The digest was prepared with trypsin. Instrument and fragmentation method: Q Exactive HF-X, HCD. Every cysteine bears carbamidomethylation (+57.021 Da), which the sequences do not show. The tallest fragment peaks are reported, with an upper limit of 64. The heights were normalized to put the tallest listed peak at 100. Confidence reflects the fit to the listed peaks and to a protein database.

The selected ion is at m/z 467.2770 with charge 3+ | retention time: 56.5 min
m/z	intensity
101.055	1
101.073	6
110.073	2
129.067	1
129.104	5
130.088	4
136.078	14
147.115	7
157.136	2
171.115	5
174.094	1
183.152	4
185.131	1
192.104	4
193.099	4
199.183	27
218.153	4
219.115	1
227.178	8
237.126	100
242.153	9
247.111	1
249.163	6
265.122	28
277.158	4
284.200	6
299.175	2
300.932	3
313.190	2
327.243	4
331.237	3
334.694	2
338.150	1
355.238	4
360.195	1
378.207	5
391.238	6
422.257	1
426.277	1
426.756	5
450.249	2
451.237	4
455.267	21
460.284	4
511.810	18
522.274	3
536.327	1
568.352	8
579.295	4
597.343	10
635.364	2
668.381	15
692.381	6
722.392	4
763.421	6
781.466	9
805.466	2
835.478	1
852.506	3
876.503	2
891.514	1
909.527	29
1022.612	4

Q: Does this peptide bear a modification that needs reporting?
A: No, none.

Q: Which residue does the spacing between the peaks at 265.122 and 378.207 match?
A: The spacing of 113.085 matches leucine or isoleucine (L/I), whose residue mass is 113.084.

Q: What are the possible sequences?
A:
#1 TYLLGALAHELAK, 99%

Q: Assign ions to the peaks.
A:
| m/z | ion |
|---|---|
| 147.115 | y1 |
| 218.153 | y2 |
| 331.237 | y3 |
| 460.284 | y4 |
| 597.343 | y5 |
| 299.175 | y5 2+ |
| 668.381 | y6 |
| 334.694 | y6 2+ |
| 781.466 | y7 |
| 391.238 | y7 2+ |
| 852.506 | y8 |
| 426.756 | y8 2+ |
| 909.527 | y9 |
| 455.267 | y9 2+ |
| 1022.612 | y10 |
| 511.810 | y10 2+ |
| 568.352 | y11 2+ |
| 265.122 | b2 |
| 378.207 | b3 |
| 129.104 | y1-H2O |
| 130.088 | y1-NH3 |
| 835.478 | y8-NH3 |
| 891.514 | y9-H2O |
| 247.111 | b2-H2O |
| 360.195 | b3-H2O |
| 237.126 | a2 |
| 101.073 | int(GA-CO) |
| 129.067 | int(GA) |
| 157.136 | int(AL-CO) |
| 171.115 | int(LG) |
| 185.131 | int(AL) |
| 199.183 | int(LL-CO) |
| 227.178 | int(LL) |
| 242.153 | int(LGA) |
| 249.163 | int(YL-CO) |
| 277.158 | int(YL) |
| 284.200 | int(LLG) |
| 313.190 | int(GALA) |
| 338.150 | int(AHE) |
| 355.238 | int(LLGA) |
| 451.237 | int(LAHE) |
| 110.073 | immonium H |
| 136.078 | immonium Y |

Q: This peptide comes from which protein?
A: Primosomal protein DnaI (dnaI, A0AAW8RCI9, Carnobacterium divergens), residues 171 to 183; it is shared, with other genes numbering 1.

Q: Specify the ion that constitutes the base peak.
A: Ion a2 is the peak at m/z 237.126: the first 2 residues (TY), charge 1+, minus CO.

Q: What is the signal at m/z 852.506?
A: The peak at m/z 852.506 is the ion y8, which here means the last 8 residues (ALAHELAK), charge 1+.

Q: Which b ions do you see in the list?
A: b2 and b3.